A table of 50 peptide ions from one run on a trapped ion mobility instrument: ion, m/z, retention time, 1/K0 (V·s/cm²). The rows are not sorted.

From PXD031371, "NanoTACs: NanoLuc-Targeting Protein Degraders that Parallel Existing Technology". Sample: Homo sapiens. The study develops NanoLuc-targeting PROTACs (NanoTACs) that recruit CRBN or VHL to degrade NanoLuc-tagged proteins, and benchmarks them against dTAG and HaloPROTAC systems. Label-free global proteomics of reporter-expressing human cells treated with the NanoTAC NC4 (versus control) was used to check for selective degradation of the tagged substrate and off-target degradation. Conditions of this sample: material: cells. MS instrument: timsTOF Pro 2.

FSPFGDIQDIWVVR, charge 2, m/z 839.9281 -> 1/K0 1.040, RT 110.0 min
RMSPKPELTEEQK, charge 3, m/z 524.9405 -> 1/K0 0.820, RT 33.7 min
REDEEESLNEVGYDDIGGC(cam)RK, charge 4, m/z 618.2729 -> 1/K0 0.853, RT 59.7 min
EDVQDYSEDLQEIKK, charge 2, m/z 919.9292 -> 1/K0 1.087, RT 68.0 min
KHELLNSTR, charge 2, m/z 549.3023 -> 1/K0 0.841, RT 11.5 min
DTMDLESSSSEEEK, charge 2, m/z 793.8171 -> 1/K0 0.973, RT 48.1 min
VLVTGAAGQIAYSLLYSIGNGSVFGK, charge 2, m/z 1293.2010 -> 1/K0 1.311, RT 118.2 min
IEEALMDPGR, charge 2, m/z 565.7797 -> 1/K0 0.848, RT 55.9 min
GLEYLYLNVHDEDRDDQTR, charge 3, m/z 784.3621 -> 1/K0 0.945, RT 73.6 min
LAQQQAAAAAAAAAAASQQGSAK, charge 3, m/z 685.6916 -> 1/K0 0.973, RT 67.1 min
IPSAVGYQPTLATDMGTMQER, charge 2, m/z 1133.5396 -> 1/K0 1.205, RT 87.4 min
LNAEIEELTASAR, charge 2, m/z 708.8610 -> 1/K0 0.959, RT 75.3 min
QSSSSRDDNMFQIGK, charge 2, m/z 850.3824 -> 1/K0 1.013, RT 50.5 min
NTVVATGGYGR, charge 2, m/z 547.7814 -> 1/K0 0.822, RT 39.3 min
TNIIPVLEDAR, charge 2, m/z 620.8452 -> 1/K0 0.886, RT 78.6 min
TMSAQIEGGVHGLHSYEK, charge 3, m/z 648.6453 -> 1/K0 0.894, RT 55.5 min
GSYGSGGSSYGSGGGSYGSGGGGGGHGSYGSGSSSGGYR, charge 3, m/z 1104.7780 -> 1/K0 1.050, RT 44.7 min
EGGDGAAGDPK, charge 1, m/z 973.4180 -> 1/K0 1.354, RT 11.2 min
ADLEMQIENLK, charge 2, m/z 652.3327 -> 1/K0 0.931, RT 80.0 min
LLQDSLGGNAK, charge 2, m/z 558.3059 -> 1/K0 0.865, RT 46.9 min
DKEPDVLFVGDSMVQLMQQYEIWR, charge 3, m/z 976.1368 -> 1/K0 0.985, RT 117.3 min
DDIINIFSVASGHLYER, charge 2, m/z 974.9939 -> 1/K0 1.141, RT 104.7 min
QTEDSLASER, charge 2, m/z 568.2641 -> 1/K0 0.855, RT 33.8 min
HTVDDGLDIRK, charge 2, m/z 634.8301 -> 1/K0 0.915, RT 37.8 min
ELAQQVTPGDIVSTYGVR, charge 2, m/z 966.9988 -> 1/K0 1.116, RT 88.6 min
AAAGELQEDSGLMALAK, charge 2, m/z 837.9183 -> 1/K0 1.029, RT 83.6 min
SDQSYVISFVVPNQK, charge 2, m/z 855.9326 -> 1/K0 1.045, RT 90.3 min
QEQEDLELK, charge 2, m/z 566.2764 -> 1/K0 0.884, RT 44.3 min
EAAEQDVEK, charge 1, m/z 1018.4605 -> 1/K0 1.400, RT 12.1 min
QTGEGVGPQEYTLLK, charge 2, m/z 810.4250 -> 1/K0 1.021, RT 71.1 min
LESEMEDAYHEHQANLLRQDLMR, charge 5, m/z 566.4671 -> 1/K0 0.859, RT 76.3 min
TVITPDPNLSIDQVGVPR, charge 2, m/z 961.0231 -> 1/K0 1.072, RT 90.5 min
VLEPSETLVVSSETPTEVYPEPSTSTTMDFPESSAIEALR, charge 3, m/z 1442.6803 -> 1/K0 1.212, RT 107.8 min
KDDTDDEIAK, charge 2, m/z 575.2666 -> 1/K0 0.855, RT 11.9 min
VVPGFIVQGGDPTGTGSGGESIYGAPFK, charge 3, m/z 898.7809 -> 1/K0 1.074, RT 97.6 min
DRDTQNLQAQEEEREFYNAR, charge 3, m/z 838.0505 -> 1/K0 0.960, RT 58.5 min
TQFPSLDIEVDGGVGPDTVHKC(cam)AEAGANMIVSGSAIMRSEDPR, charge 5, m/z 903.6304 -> 1/K0 1.057, RT 83.5 min
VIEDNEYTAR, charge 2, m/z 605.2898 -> 1/K0 0.889, RT 40.8 min
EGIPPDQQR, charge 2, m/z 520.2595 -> 1/K0 0.799, RT 37.0 min
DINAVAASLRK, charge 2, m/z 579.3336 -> 1/K0 0.915, RT 56.2 min
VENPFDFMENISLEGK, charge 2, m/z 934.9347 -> 1/K0 1.106, RT 108.8 min
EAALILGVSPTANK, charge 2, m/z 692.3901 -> 1/K0 0.955, RT 73.2 min
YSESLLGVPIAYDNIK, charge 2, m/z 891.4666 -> 1/K0 1.105, RT 97.3 min
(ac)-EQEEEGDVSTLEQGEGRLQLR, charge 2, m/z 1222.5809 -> 1/K0 1.238, RT 101.7 min
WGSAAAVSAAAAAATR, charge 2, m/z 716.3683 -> 1/K0 1.070, RT 72.0 min
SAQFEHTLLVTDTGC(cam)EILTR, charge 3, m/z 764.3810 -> 1/K0 0.894, RT 88.1 min
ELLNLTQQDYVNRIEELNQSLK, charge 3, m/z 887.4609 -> 1/K0 0.966, RT 100.8 min
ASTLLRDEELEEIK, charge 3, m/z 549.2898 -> 1/K0 0.794, RT 68.8 min
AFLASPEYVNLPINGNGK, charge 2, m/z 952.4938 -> 1/K0 1.120, RT 93.4 min
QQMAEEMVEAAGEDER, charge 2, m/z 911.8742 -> 1/K0 1.044, RT 70.3 min